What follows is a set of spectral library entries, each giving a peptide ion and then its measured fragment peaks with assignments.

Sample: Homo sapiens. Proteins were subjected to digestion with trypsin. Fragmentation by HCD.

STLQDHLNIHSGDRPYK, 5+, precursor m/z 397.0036
- 110.0720 [54] = imm H
- 116.0712 [48]
- 129.1026 [8] = y1-H2O
- 130.0870 [5] = y1-NH3
- 131.1184 [6]
- 143.0818 [28]
- 147.1148 [6] = y1
- 161.0926 [31] = a2
- 187.1446 [44]
- 189.0875 [23] = b2
- 197.1291 [21]
- 208.9530 [6]
- 239.0891 [7]
- 239.1624 [6]
- 253.0937 [6]
- 253.1416 [34]
- 294.1571 [21]
- 305.9915 [12]
- 308.9425 [33]
- 310.9376 [5]
- 320.8298 [5]
- 326.9533 [29]
- 354.9482 [100]
- 356.9449 [27]
- 364.1272 [8]
- 393.6061 [5]
- 407.2021 [7]
- 411.7101 [25] = y7++
- 416.2066 [7] = b11+++
- 416.4585 [52]
- 416.7096 [23]
- 421.2032 [7]
- 440.2245 [18]
- 440.4749 [11]
- 448.9844 [24]
- 449.2334 [26]
- 472.7434 [6]
- 474.2482 [6]
- 476.9920 [6]
- 479.5856 [6] = y12+++
- 479.9192 [16]
- 480.2393 [26] = y8++
- 505.9123 [6]
- 506.5850 [7]
- 506.9259 [7]
- 511.9236 [16]
- 512.2526 [19]
- 517.9277 [44] = y13+++
- 548.6083 [7]
- 548.9379 [31]
- 554.6103 [37]
- 554.9422 [93]
- 560.6172 [18] = y14+++
- 591.2562 [15]
- 593.8029 [15] = y10++
- 598.6450 [14]
- 650.3430 [16] = y11++
- 650.8470 [17] = y11++ 13C
- 694.3174 [8]
- 718.8762 [14] = y12++
- 735.3771 [15] = y6
- 776.3852 [5] = y13++
- 822.4095 [49] = y7
- 959.4698 [6] = y8
How sure: very high

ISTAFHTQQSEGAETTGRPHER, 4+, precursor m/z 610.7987
- 110.0721 [56] = imm H
- 120.0815 [13] = imm F
- 129.0662 [10] = internal-GA
- 129.1029 [52]
- 136.0766 [21]
- 147.1132 [13]
- 171.0768 [14]
- 173.1294 [48] = a2
- 175.1198 [76] = y1
- 201.1243 [26] = b2
- 234.1458 [15]
- 239.1142 [12] = internal-HT
- 240.0982 [11]
- 242.1142 [13]
- 251.1029 [18]
- 285.1346 [17] = internal-FH
- 333.6716 [28]
- 365.1901 [12]
- 376.7069 [13]
- 477.2486 [18] = y8++
- 481.1260 [17]
- 482.1331 [20]
- 538.2742 [27] = y4
- 554.2484 [79]
- 601.2973 [35]
- 602.3136 [12]
- 603.2492 [10]
- 605.8015 [52] = y11++
- 634.9671 [37] = b18+++
- 640.9698 [41] = y17+++
- 670.3202 [21] = y12++
- 683.9927 [11]
- 689.9916 [21] = y18+++
- 708.0004 [12]
- 713.6759 [14] = y19+++
- 713.8402 [34] = y13++
- 714.3409 [57] = y13++ 13C
- 720.3973 [14]
- 741.3622 [22]
- 741.6850 [30]
- 747.3597 [32] = y20+++
- 752.4026 [11]
- 758.6875 [12]
- 764.3496 [23]
- 764.6852 [37]
- 765.0318 [27]
- 769.3481 [23] = y14-NH3++
- 770.6983 [32]
- 776.3685 [45] = y21+++
- 777.8658 [26] = y14++
- 778.3672 [33] = y14++ 13C
- 823.4046 [12]
- 824.3876 [13]
- 832.8918 [12] = y15-H2O++
- 833.3842 [25] = y15-NH3++
- 841.8973 [34] = y15++
- 842.4025 [44] = y15++ 13C
- 883.9091 [17] = y16-NH3++
- 892.4218 [100] = y16++
- 927.3930 [11]
- 952.4417 [13] = y17-NH3++
- 960.9488 [32] = y17++
- 961.4476 [41] = y17++ 13C
- 1048.3997 [30]
How sure: very high

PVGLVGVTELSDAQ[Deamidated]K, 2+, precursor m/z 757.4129
- 110.0722 [4]
- 120.0817 [5]
- 129.0665 [12]
- 129.1029 [11] = y1-H2O
- 130.0872 [4] = y1-NH3
- 136.0768 [5]
- 147.1136 [5] = y1
- 169.1346 [98] = a2
- 175.1201 [9]
- 197.1301 [37] = b2
- 199.1090 [6]
- 200.1407 [12]
- 211.1094 [16]
- 217.1345 [11]
- 225.1613 [4]
- 227.1043 [30]
- 228.1361 [11]
- 229.1190 [4]
- 240.0991 [18]
- 241.0822 [4]
- 245.1307 [6]
- 254.1515 [88] = b3
- 258.1100 [9]
- 258.1479 [4] = y2-H2O
- 270.1833 [10] = internal-VGL
- 299.0619 [22]
- 324.2303 [4]
- 326.1740 [3] = internal-TEL-H2O
- 339.2412 [60] = a4
- 340.1521 [5]
- 344.1836 [100] = internal-TEL
- 347.1956 [13] = y3
- 357.1787 [12]
- 359.0309 [10]
- 367.2362 [59] = b4
- 368.1621 [3]
- 415.0392 [6]
- 438.3110 [15] = a5
- 462.2233 [12] = y4
- 466.3077 [17] = b5
- 491.2557 [4]
- 495.3318 [3] = a6
- 523.3267 [10] = b6
- 549.2562 [19] = y5
- 568.3343 [4]
- 588.3078 [15]
- 604.3349 [4]
- 662.3411 [19] = y6
- 671.3144 [9]
- 699.3828 [4]
- 740.4083 [5]
- 746.4152 [5]
- 772.3629 [5]
- 773.3713 [12] = y7-H2O
- 791.3922 [4] = y7
- 892.4348 [26] = y8
- 932.4503 [3]
- 1018.9749 [4]
- 1048.5256 [68] = y10
- 1050.5486 [4]
- 1147.5859 [37] = y11
- 1149.6077 [4]
- 1158.5889 [19]
- 1317.7046 [26] = y13
How sure: very high

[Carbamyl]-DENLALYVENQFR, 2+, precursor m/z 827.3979
- 147.1129 [6]
- 159.0397 [6] = b1
- 173.0555 [16]
- 175.1188 [15] = y1
- 199.1076 [13]
- 201.1238 [8]
- 217.0816 [8]
- 223.1071 [5]
- 226.0821 [7] = internal-EN-H2O
- 227.1019 [16]
- 228.1333 [7] = internal-NL
- 244.0922 [16] = internal-EN
- 245.0749 [6]
- 251.1018 [11]
- 272.1725 [6]
- 273.1187 [10]
- 279.0960 [6]
- 286.1387 [9]
- 288.0823 [11] = b2
- 294.1805 [6]
- 312.1555 [6]
- 355.1611 [7]
- 359.1189 [12]
- 386.2041 [7]
- 390.1627 [7]
- 402.1245 [45] = b3
- 484.2023 [9]
- 487.2118 [12] = a4
- 515.2083 [45] = b4
- 526.2827 [14]
- 526.7828 [18]
- 546.2270 [6]
- 564.2888 [15] = y4
- 569.2141 [6] = b5-NH3
- 586.2448 [32] = b5
- 663.4001 [6]
- 672.3329 [6]
- 693.3295 [22] = y5
- 699.3263 [7] = b6
- 792.3991 [35] = y6
- 825.4612 [16]
- 865.9216 [10]
- 880.4010 [8]
- 938.4474 [6]
- 939.4587 [8]
- 954.5038 [10]
- 955.4646 [82] = y7
- 962.4062 [6]
- 1024.5708 [8]
- 1047.6013 [9]
- 1051.5542 [70]
- 1052.5590 [100]
- 1068.5463 [59] = y8
- 1090.4449 [16]
- 1091.4524 [26]
- 1130.5465 [8]
- 1139.5835 [58] = y9
- 1152.6227 [10]
- 1203.5320 [8]
- 1204.5386 [16] = b10
- 1205.5347 [19] = b10 13C
- 1252.6736 [7] = y10
- 1265.7117 [9]
- 1378.7838 [5]
How sure: very high